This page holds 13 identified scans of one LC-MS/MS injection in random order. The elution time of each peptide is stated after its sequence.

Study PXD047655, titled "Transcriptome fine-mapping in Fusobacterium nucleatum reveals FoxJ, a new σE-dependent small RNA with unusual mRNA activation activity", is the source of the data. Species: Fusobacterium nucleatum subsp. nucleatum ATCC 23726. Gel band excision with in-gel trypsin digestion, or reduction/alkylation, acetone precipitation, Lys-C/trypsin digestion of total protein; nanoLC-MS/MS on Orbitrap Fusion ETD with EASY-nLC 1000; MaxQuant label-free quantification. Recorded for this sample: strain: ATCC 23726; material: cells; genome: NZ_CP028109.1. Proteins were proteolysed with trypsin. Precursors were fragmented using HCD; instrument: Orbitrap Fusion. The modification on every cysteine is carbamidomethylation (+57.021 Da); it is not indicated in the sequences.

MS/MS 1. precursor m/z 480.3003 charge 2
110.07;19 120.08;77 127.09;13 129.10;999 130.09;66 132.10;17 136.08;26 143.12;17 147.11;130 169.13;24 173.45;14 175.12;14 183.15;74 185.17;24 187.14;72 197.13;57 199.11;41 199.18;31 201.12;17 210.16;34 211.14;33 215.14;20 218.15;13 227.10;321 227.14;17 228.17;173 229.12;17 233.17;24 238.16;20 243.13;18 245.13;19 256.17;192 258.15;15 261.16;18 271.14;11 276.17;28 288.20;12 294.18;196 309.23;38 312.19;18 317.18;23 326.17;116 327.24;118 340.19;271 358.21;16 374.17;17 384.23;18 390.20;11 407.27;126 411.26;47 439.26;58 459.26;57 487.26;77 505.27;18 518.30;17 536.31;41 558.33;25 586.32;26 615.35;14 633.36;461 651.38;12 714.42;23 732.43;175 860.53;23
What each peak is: y1 (147.11), y2 (294.18), y3 (407.27), y4 (536.31), y5 (633.36), y5++ (317.18), y6 (732.43), y7 (860.53), b2 (228.17), b3 (327.24), y1-H2O (129.10), y1-NH3 (130.09), y2-H2O (276.17), y4-H2O (518.30), y5-H2O (615.35), y6-H2O (714.42), b2-H2O (210.16), b2-NH3 (211.14), b3-H2O (309.23), internal VPE (326.17), internal PEI (340.19), internal EIF (390.20), internal VPEI (439.26), internal PEIF (487.26), imm F (120.08)
Candidates:
#1 VKVPEIFK (confidence 99%)
Eluted at 71.2 min

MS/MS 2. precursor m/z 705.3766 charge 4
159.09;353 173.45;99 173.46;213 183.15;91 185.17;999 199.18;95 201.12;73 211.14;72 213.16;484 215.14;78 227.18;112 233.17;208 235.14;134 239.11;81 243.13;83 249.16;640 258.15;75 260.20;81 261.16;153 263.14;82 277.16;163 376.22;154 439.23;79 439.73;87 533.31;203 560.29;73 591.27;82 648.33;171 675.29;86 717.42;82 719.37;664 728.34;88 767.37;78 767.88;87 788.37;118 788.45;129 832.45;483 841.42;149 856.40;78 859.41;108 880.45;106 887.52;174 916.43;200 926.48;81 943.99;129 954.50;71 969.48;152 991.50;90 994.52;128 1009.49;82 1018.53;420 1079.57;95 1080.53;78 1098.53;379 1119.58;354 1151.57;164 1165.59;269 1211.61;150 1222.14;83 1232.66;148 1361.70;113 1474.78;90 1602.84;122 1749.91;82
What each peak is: y4 (533.31), y5 (648.33), y6 (719.37), y7 (832.45), y8 (1018.53), y9 (1119.58), y9++ (560.29), y10 (1232.66), y11 (1361.70), y12 (1474.78), y13 (1602.84), y14 (1749.91), y15++ (943.99), y16++ (994.52), y18++ (1079.57), y20++ (1165.59), y21++ (1222.14), b2 (213.16), b3 (376.22), y2-H2O (258.15), a2 (185.17), internal IT (215.14), internal VY-CO (235.14), internal TH (239.11), internal LE (243.13), internal YL-CO (249.16), internal VY (263.14), internal YL (277.16), imm W (159.09)
Candidates:
#1 IVYLGDGITHFQLELTWLADRTEK (confidence 99%)
Eluted at 128.5 min

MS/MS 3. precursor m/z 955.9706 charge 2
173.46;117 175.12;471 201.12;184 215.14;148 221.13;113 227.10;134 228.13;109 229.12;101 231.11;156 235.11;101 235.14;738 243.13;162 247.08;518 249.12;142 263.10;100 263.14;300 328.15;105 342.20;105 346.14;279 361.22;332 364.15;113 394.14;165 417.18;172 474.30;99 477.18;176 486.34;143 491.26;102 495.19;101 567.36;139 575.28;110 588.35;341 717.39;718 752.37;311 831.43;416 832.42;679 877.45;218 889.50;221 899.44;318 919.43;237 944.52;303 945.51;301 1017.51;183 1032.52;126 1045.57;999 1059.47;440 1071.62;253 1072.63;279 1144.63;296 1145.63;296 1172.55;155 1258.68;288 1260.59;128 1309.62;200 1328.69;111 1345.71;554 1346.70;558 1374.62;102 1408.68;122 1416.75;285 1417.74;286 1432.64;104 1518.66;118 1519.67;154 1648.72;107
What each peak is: y1 (175.12), y3 (361.22), y4 (474.30), y5 (588.35), y6 (717.39), y7 (831.43), y8 (944.52), y9 (1045.57), y10 (1144.63), y11 (1258.68), y12 (1345.71), y13 (1416.75), b2 (247.08), b3 (394.14), b4 (495.19), y12-NH3 (1328.69), b4-H2O (477.18), internal DFT-H2O (346.14), internal DFT (364.15), y10 13C (1145.63), y12 13C (1346.70), y13 13C (1417.74)
Candidates:
#1 MDFTASNVTINENISVR (confidence 99%)
Eluted at 91.6 min

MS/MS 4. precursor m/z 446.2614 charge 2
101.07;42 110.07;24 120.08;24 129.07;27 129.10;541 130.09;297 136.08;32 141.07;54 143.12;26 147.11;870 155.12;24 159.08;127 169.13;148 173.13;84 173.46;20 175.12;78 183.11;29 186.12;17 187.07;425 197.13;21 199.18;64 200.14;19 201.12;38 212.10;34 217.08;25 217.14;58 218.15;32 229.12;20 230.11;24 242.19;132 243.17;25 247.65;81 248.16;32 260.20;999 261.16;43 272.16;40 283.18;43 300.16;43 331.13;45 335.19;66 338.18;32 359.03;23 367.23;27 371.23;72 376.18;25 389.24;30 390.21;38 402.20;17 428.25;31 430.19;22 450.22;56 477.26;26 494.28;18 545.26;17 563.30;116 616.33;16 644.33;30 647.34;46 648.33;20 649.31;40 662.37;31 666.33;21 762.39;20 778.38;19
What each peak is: y1 (147.11), y2 (260.20), y5 (563.30), y6 (662.37), y1-H2O (129.10), y1-NH3 (130.09), y2-H2O (242.19), y2-NH3 (243.17), internal TV-CO (173.13), internal TV-H2O (183.11), internal TV (201.12), internal ES (217.08), internal VE (229.12)
Candidates:
#1 KTVESSLK (confidence 95%)
Eluted at 38.3 min

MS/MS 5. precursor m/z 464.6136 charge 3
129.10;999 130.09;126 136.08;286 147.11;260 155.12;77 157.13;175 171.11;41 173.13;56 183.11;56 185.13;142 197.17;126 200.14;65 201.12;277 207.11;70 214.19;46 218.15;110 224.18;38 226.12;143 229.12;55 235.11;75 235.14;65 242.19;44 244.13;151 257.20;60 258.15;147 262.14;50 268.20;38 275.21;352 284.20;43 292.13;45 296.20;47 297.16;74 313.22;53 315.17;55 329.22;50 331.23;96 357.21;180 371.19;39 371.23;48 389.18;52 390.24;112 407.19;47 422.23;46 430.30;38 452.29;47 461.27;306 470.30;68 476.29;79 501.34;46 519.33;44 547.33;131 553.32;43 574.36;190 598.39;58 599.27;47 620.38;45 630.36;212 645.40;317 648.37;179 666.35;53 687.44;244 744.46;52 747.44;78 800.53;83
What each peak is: y1 (147.11), y2 (275.21), y3 (390.24), y4 (461.27), y5 (574.36), y6 (645.40), y7 (744.46), b2 (242.19), b3 (313.22), b4 (476.29), b5 (547.33), b6 (648.37), b7 (747.44), y1-H2O (129.10), y1-NH3 (130.09), y2-H2O (257.20), b2-H2O (224.18), b3-NH3 (296.20), b6-H2O (630.36), a2 (214.19), a5 (519.33), a6 (620.38), internal VAI (284.20), internal ADK (315.17), internal AIAD (371.19), internal AYAT (407.19), imm Y (136.08)
Candidates:
#1 KLAYATVAIADKK (confidence 99%)
Probably mixed in: KISVAVIAK [z=2] - y2 (218.15), b3 (329.22), y3 (331.23), y4 (430.30), y5 (501.34), b6 (598.39), y7 (687.44), y8 (800.53)
Eluted at 53.9 min

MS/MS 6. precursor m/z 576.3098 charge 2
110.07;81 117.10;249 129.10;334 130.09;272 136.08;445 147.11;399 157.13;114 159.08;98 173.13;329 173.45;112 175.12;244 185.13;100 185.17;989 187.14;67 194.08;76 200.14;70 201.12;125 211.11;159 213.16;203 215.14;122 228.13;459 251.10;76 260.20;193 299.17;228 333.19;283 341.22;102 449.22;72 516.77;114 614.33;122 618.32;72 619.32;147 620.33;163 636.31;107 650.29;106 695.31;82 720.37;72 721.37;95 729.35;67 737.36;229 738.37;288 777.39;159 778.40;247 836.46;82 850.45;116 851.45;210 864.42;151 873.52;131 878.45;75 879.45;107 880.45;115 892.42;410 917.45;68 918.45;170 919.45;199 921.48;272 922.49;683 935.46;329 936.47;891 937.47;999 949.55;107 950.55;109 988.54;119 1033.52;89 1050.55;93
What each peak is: y1 (147.11), y2 (260.20), y7 (873.52), y8 (988.54), b5 (650.29), b7 (892.42), y1-H2O (129.10), y1-NH3 (130.09), a2 (251.10), a7 (864.42), imm Y (136.08)
Candidates:
#1 YDTNRIEIK (confidence 98%)
Eluted at 50.6 min

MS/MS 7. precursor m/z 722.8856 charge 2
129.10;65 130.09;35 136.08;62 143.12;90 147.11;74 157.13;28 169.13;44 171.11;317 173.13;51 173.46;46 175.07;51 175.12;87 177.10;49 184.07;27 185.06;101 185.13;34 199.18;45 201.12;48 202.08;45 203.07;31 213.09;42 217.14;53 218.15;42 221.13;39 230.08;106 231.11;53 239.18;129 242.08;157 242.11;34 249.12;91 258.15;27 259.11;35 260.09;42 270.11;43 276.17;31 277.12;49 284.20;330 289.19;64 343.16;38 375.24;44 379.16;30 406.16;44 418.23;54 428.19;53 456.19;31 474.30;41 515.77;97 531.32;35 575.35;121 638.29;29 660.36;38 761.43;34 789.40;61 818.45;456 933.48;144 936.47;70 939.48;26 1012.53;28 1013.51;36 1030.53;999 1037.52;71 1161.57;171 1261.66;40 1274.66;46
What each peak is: y1 (175.12), y2 (276.17), y3 (375.24), y4 (474.30), y5 (575.35), y6 (761.43), y7 (818.45), y8 (933.48), y9 (1030.53), y9++ (515.77), y10 (1161.57), y11 (1274.66), b2 (171.11), b3 (284.20), y9-H2O (1012.53), y9-NH3 (1013.51), a2 (143.12), internal AI-CO (157.13), internal TV-CO (173.13), internal AI (185.13), internal TV (201.12), internal PD (213.09), internal PDG (270.11), internal PDGW (456.19)
Candidates:
#1 VAIMPDGWTVVTR (confidence 99%)
Eluted at 97.8 min

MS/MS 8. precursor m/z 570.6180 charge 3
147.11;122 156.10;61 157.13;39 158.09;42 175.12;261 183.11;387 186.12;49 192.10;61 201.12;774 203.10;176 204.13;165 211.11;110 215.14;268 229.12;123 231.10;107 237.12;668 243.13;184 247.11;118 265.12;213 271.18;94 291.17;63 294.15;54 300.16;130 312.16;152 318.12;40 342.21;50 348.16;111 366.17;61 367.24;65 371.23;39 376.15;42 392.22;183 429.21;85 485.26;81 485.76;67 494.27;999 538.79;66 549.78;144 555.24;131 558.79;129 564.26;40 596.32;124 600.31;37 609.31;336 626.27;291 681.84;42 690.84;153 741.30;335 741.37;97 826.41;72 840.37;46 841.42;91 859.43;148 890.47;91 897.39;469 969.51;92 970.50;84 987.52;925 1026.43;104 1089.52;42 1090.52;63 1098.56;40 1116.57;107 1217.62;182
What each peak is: y1 (147.11), y2 (204.13), y3 (291.17), y4 (392.22), y6 (564.26), y9 (890.47), y10 (987.52), y10++ (494.27), y11 (1116.57), y11++ (558.79), y12 (1217.62), y12++ (609.31), y13++ (690.84), y14++ (741.37), b2 (229.12), y2-H2O (186.12), y10-H2O (969.51), y10-NH3 (970.50), y10-H2O++ (485.26), y10-NH3++ (485.76), y11-H2O (1098.56), y11-H2O++ (549.78), y12-H2O++ (600.31), y13-H2O++ (681.84), b2-H2O (211.11), b3-H2O (312.16), a2 (201.12), internal TE-CO (203.10), internal TE (231.10), internal TY-CO (237.12), internal TY-H2O (247.11), internal TY (265.12), internal TYT-H2O (348.16), internal TYT (366.17), internal PGLRGD (596.32)
Candidates:
#1 EVTYTEPGLRGDTSGK (confidence 99%)
Probably mixed in: LEGVDAGYCR [z=2] - y1 (175.12), b2 (243.13), b3 (300.16), y4 (555.24), y5 (626.27), y6 (741.30), y7 (840.37), y8 (897.39), y9 (1026.43)
Eluted at 51.1 min

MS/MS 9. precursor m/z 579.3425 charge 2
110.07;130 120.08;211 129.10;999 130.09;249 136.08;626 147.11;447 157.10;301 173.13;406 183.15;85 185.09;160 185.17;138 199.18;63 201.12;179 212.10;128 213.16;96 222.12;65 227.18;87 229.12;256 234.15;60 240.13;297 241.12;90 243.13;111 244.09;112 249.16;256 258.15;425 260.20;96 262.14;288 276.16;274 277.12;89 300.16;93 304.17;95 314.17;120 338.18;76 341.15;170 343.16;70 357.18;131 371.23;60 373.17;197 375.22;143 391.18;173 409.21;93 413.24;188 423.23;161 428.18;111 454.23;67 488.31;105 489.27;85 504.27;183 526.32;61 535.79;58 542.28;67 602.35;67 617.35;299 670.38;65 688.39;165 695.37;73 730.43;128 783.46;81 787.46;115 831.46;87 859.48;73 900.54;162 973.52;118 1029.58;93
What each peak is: y1 (147.11), y2 (276.16), y3 (375.22), y4 (488.31), y5 (617.35), y6 (688.39), y7 (787.46), y8 (900.54), y9 (1029.58), b2 (258.15), b3 (371.23), b6 (670.38), b7 (783.46), y1-H2O (129.10), y1-NH3 (130.09), b2-H2O (240.13), b2-NH3 (241.12), internal VAE (300.16), internal AEL (314.17), internal ELVA (413.24)
Candidates:
#1 KELVAELVEK (confidence 99%)
Probably mixed in: SPNEILLEDK [z=2] - b2 (185.09), y2 (262.14), y3 (391.18), b4 (428.18), y4 (504.27), y6 (730.43), y7 (859.48), y8 (973.52)
Eluted at 66.5 min

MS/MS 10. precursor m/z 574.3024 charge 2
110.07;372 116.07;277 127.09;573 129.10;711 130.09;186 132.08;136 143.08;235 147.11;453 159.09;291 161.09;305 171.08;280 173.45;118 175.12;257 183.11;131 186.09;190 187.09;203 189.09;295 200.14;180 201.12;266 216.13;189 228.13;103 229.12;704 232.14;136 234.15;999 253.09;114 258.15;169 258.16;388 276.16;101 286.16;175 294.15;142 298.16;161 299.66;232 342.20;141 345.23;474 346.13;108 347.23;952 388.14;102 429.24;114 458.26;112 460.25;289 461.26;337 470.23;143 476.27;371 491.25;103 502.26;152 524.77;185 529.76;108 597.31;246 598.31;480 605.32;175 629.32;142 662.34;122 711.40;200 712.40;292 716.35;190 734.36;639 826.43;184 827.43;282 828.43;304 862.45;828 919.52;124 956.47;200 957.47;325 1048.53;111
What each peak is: y1 (147.11), y2 (234.15), y3 (347.23), y4 (476.27), y5 (605.32), y6 (734.36), y7 (862.45), y8 (1048.53), y8++ (524.77), b2 (286.16), y1-H2O (129.10), y1-NH3 (130.09), y2-H2O (216.13), y4-H2O (458.26), y6-H2O (716.35), a2 (258.16), internal EEE (388.14), imm W (159.09)
Candidates:
#1 VWKEEELSK (confidence 99%)
Eluted at 47.0 min

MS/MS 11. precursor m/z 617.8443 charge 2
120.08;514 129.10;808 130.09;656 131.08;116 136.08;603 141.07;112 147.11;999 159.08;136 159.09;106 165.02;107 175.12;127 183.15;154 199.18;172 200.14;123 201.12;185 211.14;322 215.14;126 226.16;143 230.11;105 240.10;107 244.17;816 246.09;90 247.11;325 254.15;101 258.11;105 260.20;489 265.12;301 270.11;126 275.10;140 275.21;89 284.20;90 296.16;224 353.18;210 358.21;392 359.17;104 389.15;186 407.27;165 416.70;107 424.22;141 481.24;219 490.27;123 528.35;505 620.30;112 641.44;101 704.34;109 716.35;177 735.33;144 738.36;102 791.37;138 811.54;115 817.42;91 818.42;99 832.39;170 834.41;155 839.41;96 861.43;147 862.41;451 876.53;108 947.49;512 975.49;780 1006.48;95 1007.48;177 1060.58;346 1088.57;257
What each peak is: y1 (147.11), y2 (260.20), y7 (876.53), b2 (159.08), b7 (791.37), b8 (862.41), b9 (975.49), b10 (1088.57), y1-H2O (129.10), y1-NH3 (130.09), b2-H2O (141.07), b3-H2O (270.11), a2 (131.08), a8 (834.41), a9 (947.49), a10 (1060.58), imm F (120.08)
Candidates:
#1 GTEAFREALLK (confidence 98%)
Eluted at 68.5 min

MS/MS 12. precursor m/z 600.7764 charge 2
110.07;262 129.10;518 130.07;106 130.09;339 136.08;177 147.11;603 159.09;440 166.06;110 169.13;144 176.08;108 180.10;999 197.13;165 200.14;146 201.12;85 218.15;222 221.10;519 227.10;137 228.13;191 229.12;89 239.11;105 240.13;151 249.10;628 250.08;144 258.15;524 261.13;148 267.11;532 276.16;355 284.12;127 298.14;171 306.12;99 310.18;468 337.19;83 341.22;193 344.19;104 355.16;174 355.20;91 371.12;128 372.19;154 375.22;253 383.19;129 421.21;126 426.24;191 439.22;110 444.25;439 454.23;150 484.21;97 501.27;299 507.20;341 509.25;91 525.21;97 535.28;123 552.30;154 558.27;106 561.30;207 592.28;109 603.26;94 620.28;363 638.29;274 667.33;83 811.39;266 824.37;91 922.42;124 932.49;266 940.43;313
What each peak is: y1 (147.11), y2 (310.18), y3 (439.22), y4 (552.30), y5 (667.33), y7 (811.39), y8 (940.43), b2 (261.13), y1-H2O (129.10), y1-NH3 (130.09), y3-H2O (421.21), y4-NH3 (535.28), y8-H2O (922.42), b2-CH4SO (197.13), b4-CH4SO (383.19), imm Y (136.08)
Candidates:
#1 LM[Oxidation]EGSDLEYK (confidence 99%)
Eluted at 50.7 min

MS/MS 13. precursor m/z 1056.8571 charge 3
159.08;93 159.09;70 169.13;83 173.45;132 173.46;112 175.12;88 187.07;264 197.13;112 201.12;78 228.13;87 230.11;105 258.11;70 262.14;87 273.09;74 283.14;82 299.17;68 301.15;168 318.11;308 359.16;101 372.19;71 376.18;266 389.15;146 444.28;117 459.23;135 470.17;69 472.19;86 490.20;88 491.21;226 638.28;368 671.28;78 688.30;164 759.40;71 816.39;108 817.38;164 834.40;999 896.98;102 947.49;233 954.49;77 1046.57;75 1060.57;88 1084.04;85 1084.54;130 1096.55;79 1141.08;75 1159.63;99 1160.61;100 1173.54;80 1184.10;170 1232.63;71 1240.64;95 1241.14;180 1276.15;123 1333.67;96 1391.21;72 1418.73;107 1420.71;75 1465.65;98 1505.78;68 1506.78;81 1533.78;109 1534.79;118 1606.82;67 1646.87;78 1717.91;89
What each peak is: y2 (262.14), y3 (376.18), y4 (491.21), y5 (638.28), y7 (834.40), y8 (947.49), y18++ (1084.04), y20++ (1184.10), y21++ (1240.64), y22++ (1276.15), b2 (187.07), b3 (318.11), b4 (389.15), b5 (490.20), y3-NH3 (359.16), y7-H2O (816.39), y7-NH3 (817.38), b5-H2O (472.19), b7-H2O (671.28), a2 (159.08), internal PV-CO (169.13), internal PV (197.13), internal LS (201.12), internal IN (228.13), internal TQ (230.11), internal ATQ-H2O (283.14), internal ATQ (301.15), internal ATQA (372.19), internal PVFD (459.23), internal PVFDND (688.30), y18++ 13C (1084.54), y21++ 13C (1241.14)
Candidates:
#1 GEMATQALSIMEDRPHQINVLPVFDNDK (confidence 99%)
Eluted at 108.7 min